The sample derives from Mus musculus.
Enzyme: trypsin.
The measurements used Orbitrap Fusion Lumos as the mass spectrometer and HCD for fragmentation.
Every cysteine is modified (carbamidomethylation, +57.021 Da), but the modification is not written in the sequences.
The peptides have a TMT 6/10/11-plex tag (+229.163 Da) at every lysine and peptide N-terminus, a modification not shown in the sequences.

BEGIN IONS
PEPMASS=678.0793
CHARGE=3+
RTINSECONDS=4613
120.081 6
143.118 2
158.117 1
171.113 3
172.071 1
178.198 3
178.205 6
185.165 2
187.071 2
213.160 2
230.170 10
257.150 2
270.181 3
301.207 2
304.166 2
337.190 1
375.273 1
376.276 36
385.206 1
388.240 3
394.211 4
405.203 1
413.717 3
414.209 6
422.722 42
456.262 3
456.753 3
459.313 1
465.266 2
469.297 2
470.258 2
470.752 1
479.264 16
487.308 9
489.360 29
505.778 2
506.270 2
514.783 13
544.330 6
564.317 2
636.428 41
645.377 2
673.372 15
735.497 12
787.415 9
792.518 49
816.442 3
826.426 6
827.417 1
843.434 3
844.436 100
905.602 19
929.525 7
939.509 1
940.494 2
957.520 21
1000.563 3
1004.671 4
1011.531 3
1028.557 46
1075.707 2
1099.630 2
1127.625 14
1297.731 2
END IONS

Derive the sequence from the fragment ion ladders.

Precursor: m/z 678.0793; charge: 3+; neutral mass: 2031.216 Da.

y ladder from the C-terminus, baseline water + proton = 19.018:
y1 376.276: +357.258 = K(+229.16)
y2 489.360: +113.084 = L/I
y3 636.428: +147.068 = F
y4 735.497: +99.069 = V
y5 792.518: +57.021 = G
y6 905.602: +113.084 = L/I
y7 1004.671: +99.069 = V
y8 1075.707: +71.036 = A
Step from the last y ion to MH+: 956.52 = residues left unassigned

Start at 1.007 (a proton) and follow the b series from the N-terminus:
b1 301.207: +300.200 = A with the terminal +229.16
b2 388.240: +87.033 = S
b3 487.308: +99.068 = V
b4 544.330: +57.022 = G
b5 673.372: +129.042 = E
b6 787.415: +114.043 = N
b7 844.436: +57.021 = G
b8 957.520: +113.084 = L/I
b9 1028.557: +71.037 = A
b10 1127.625: +99.068 = V
b12 1297.731: +170.106 = a gap consistent with A + V, or G + L/I

The spectrum is assigned to ASVGENGLAVIGVFLK, calculated mass 2031.213 Da. The steps do not tell L from I, so the letters chosen there are not shown by the ladders.

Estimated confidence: 0.99
Labelled peaks: 120.081 (immonium F); 143.118 (int(GL-CO)); 171.113 (int(GL)); 172.071 (int(NG)); 185.165 (int(VI-CO)); 187.071 (int(GE)); 213.160 (int(VI)); 230.170 (cleaved tag); 270.181 (int(VIG)); 301.207 (b1+); 304.166 (int(GVF)); 376.276 (y1+); 388.240 (b2+); 459.313 (a3+); 469.297 (b3-H2O+); 487.308 (b3+); 489.360 (y2+); 544.330 (b4+); 636.428 (y3+); 645.377 (a5+); 673.372 (b5+); 735.497 (y4+); 787.415 (b6+); 792.518 (y5+); 816.442 (a7+); 826.426 (b7-H2O+); 827.417 (b7-NH3+); 844.436 (b7+); 905.602 (y6+); 929.525 (a8+); 939.509 (b8-H2O+); 940.494 (b8-NH3+); 957.520 (b8+); 1000.563 (a9+); 1004.671 (y7+); 1011.531 (b9-NH3+); 1028.557 (b9+); 1075.707 (y8+); 1099.630 (a10+); 1127.625 (b10+); 1297.731 (b12+)